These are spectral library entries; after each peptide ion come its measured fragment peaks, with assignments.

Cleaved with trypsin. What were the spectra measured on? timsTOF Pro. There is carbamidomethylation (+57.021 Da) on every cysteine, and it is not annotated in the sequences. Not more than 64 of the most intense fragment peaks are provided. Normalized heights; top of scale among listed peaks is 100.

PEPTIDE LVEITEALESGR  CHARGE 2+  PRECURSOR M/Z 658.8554
302.142 (3) y(3)-NH3 | 314.201 (2) |
315.090 (3) | 319.170 (10) y(3) |
342.195 (21) | 343.208 (4) |
377.650 (2) | 427.287 (5) a(4) |
443.245 (4) int. VEIT | 448.213 (11) y(4) |
455.213 (4) | 455.284 (2) b(4) |
471.206 (2) | 472.230 (2) |
473.237 (3) | 473.748 (3) |
511.254 (2) | 524.266 (2) |
527.313 (3) | 535.290 (2) |
544.255 (5) | 544.306 (2) |
552.784 (2) | 554.276 (3) |
556.297 (2) | 561.294 (26) y(5) |
568.293 (5) | 578.308 (4) |
587.342 (3) | 589.746 (2) |
608.316 (3) | 612.317 (2) |
625.310 (2) | 630.389 (3) |
631.291 (2) | 632.333 (44) y(6) |
636.794 (2) | 648.337 (4) |
649.860 (3) | 651.272 (3) |
702.356 (2) | 711.406 (2) |
714.062 (2) | 740.448 (2) |
756.411 (2) b(7) | 758.447 (7) |
761.374 (53) y(7) | 768.408 (2) |
772.342 (2) | 826.400 (2) |
844.413 (3) y(8)-H2O | 862.420 (100) y(8) |
862.490 (3) | 906.498 (2) |
906.524 (3) | 938.516 (2) |
946.476 (2) | 975.507 (48) y(9) |
976.565 (7) | 1086.550 (12) |
1104.548 (45) y(10) | 1106.584 (3) |
1203.629 (4) | 1898.072 (3)
How sure: 99%

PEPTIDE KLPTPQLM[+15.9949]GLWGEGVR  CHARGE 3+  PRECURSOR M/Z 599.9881
285.082 (5) | 289.113 (5) |
311.720 (6) | 331.206 (7) y(3) |
343.160 (6) int. GEGV | 343.669 (5) y(6)-NH3²⁺ |
368.140 (5) | 400.932 (7) |
406.208 (7) | 413.666 (6) |
419.145 (6) | 422.276 (5) b(4)-H2O |
424.218 (8) int. PTPQ | 440.281 (7) b(4) |
440.301 (5) | 441.292 (9) |
460.252 (9) y(4) | 463.764 (5) |
479.251 (6) | 481.272 (5) |
482.775 (5) | 484.267 (6) |
486.256 (7) | 515.736 (6) |
517.270 (62) y(5) | 517.291 (7) |
520.268 (5) | 525.119 (4) |
535.254 (5) | 539.189 (5) |
554.363 (7) | 578.994 (6) |
593.298 (5) | 609.348 (5) |
628.344 (6) | 631.826 (7) |
633.276 (6) | 656.340 (6) int. PQLM[+15.9949]GL |
663.338 (5) | 665.395 (13) b(6) |
666.400 (15) | 677.351 (6) |
679.837 (17) y(12)²⁺ | 684.333 (7) int. PTPQLM[+15.9949] |
686.328 (13) y(6)-NH3 | 689.361 (6) |
703.347 (100) y(6) | 730.869 (5) |
743.730 (5) | 762.511 (5) |
778.481 (15) b(7) | 779.398 (7) |
802.402 (5) | 816.431 (17) y(7) |
842.965 (5) | 862.486 (5) |
873.451 (59) y(8) | 965.514 (5) b(9)-NH3 |
982.524 (7) b(9) | 1020.485 (15) y(9) |
1032.621 (5) | 1095.618 (10) b(10) |
1096.641 (5) | 1294.687 (22) y(12)-CH4SO
How sure: 99%

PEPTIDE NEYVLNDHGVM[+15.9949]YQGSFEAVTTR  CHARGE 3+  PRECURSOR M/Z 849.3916
216.094 (5) a(2) | 244.090 (8) b(2) |
377.216 (4) y(3) | 407.155 (29) b(3) |
476.279 (3) y(4) | 477.278 (4) |
480.217 (5) int. LNDH | 506.223 (16) b(4) |
537.242 (3) | 547.317 (8) y(5) |
549.195 (4) | 619.301 (3) b(5) |
630.255 (3) | 644.784 (4) b(11)²⁺ |
645.279 (5) | 676.359 (15) y(6) |
678.858 (3) | 703.320 (3) y(12)²⁺ |
704.323 (6) | 712.310 (4) |
715.859 (3) | 726.315 (9) b(12)²⁺ |
736.328 (5) | 776.857 (6) |
797.765 (3) | 823.422 (15) y(7) |
823.448 (3) | 830.363 (13) b(7)-H2O |
833.372 (3) | 838.723 (4) |
839.603 (3) | 851.037 (4) |
851.421 (3) | 910.459 (9) y(8) |
955.919 (3) y(17)-NH3²⁺ | 961.378 (3) |
967.479 (34) y(9) | 1033.433 (5) |
1075.490 (3) | 1095.536 (6) y(10) |
1120.059 (3) | 1142.517 (13) |
1173.516 (7) | 1217.062 (3) |
1222.039 (5) | 1257.608 (9) |
1579.676 (9) b(13) | 1670.792 (6) |
1723.733 (12) b(15) | 1813.810 (5) y(16) |
1927.860 (24) y(17) | 1976.928 (7) y(18)-CH4SO |
2023.911 (5) y(18)-NH3 | 2040.933 (85) y(18) |
2070.883 (8) b(18) | 2076.028 (10) |
2121.976 (9) y(19)-H2O | 2140.002 (55) y(19) |
2239.056 (11) y(20)-CH4SO | 2286.047 (14) y(20)-NH3 |
2303.064 (100) y(20) | 2528.148 (18) |
2545.157 (25) | 2549.984 (4)
How sure: 99%

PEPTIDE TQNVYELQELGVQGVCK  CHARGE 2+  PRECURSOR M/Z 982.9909
230.110 (3) b(2) | 307.139 (5) |
307.148 (4) y(2) | 328.129 (3) |
344.151 (4) b(3) | 344.167 (2) |
415.231 (3) a(4) | 443.222 (24) b(4) |
462.224 (10) | 486.299 (2) |
506.220 (2) int. NVYE | 555.232 (2) |
556.307 (2) | 561.269 (2) |
574.264 (4) y(5)-NH3 | 578.291 (2) a(5) |
587.345 (3) | 589.258 (3) b(5)-NH3 |
591.288 (13) y(5) | 592.271 (12) |
606.286 (9) b(5) | 606.314 (2) |
616.337 (4) | 619.305 (3) |
626.809 (3) | 675.335 (8) |
691.343 (2) | 692.344 (4) |
703.343 (3) | 718.309 (3) b(6)-NH3 |
719.300 (4) | 735.325 (12) b(6) |
747.369 (23) y(7) | 749.349 (3) |
830.395 (7) b(7)-H2O | 848.410 (11) b(7) |
850.418 (3) | 860.462 (13) y(8) |
861.433 (2) | 866.429 (3) |
877.417 (3) | 933.478 (2) |
959.432 (2) b(8)-NH3 | 959.465 (2) |
960.446 (4) | 962.961 (2) |
971.498 (2) y(9)-H2O | 974.504 (2) |
976.472 (3) b(8) | 989.500 (15) y(9) |
1101.552 (2) | 1105.502 (2) b(9) |
1106.512 (3) b(9) 13C | 1117.560 (17) y(10) |
1218.589 (3) b(10) | 1219.621 (2) |
1230.650 (8) y(11) | 1348.663 (3) |
1359.688 (5) y(12) | 1459.686 (5) |
1522.754 (10) y(13) | 1947.933 (16) |
1963.858 (13) | 1963.965 (100)
How sure: 99%

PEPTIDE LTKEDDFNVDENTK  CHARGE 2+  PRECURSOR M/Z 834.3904
472.272 (1) b(4) | 587.302 (1) b(5) |
606.270 (3) y(5) | 702.323 (3) b(6) |
705.334 (2) y(6) | 802.359 (1) y(7)-NH3 |
819.379 (3) y(7) | 836.432 (1) |
966.447 (3) y(8) | 967.467 (1) |
1177.527 (1) b(10) | 1196.501 (3) y(10) |
1325.543 (3) y(11) | 1453.635 (12) y(12) |
1554.687 (7) y(13) | 1632.729 (1) |
1649.758 (8) | 1667.769 (100) p |
2499.858 (1)
How sure: 99%

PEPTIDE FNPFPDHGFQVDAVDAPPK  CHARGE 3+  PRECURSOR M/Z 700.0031
217.094 (3) | 217.132 (5) |
244.162 (3) y(2) | 245.089 (4) b(2)-NH3 |
262.116 (4) b(2) | 338.108 (4) |
341.215 (44) y(3) | 342.228 (3) |
350.142 (3) int. PDH | 359.170 (3) b(3) |
412.252 (30) y(4) | 449.202 (3) |
464.714 (3) | 521.224 (4) b(9)-H2O²⁺ |
526.237 (3) | 527.279 (13) y(5) |
554.233 (9) int. PDHGF | 566.270 (4) |
594.262 (9) b(10)²⁺ | 626.347 (10) y(6) |
651.286 (7) int. PFPDHG | 682.289 (16) int. PDHGFQ |
683.306 (5) | 697.383 (17) y(7) |
770.356 (5) | 781.358 (11) |
798.352 (15) | 812.409 (31) y(8) |
895.382 (12) | 898.415 (4) |
911.478 (15) y(9) | 926.409 (14) |
967.427 (4) | 969.434 (4) |
976.468 (3) | 1022.518 (4) y(10)-NH3 |
1025.479 (5) | 1039.537 (8) y(10) |
1040.457 (7) | 1042.440 (4) b(9)-NH3 |
1066.485 (3) | 1140.503 (21) |
1163.503 (5) | 1170.494 (5) b(10)-NH3 |
1181.518 (11) | 1186.612 (4) y(11) |
1211.541 (11) | 1243.624 (11) y(12) |
1252.552 (10) | 1310.619 (3) |
1325.580 (4) | 1329.576 (3) |
1380.684 (23) y(13) | 1407.618 (3) |
1425.635 (17) | 1496.690 (15) |
1505.707 (4) | 1574.750 (14) y(15)-H2O |
1592.762 (100) y(15) | 1721.816 (4) y(16)-H2O |
1739.827 (33) y(16) | 1818.864 (8) y(17)-H2O |
1836.881 (96) y(17) | 1840.899 (5)
How sure: 99%